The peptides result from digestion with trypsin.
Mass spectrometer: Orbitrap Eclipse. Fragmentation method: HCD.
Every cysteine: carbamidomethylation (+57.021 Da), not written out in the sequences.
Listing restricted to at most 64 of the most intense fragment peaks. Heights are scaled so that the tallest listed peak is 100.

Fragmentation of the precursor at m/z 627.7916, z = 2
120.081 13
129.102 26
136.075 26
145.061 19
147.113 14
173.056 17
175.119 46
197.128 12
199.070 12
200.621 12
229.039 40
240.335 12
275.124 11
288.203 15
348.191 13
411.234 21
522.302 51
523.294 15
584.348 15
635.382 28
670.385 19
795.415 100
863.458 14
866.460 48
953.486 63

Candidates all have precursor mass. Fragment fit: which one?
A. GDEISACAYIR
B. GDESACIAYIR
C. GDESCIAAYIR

The answer is B.

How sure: very high
Ions assigned: 136.075 = immonium Y, 145.061 = a2, 173.056 = b2, 175.119 = y1, 288.203 = y2, 348.191 = internal IAY, 522.302 = y4, 635.382 = y5, 795.415 = y6, 866.460 = y7, 953.486 = y8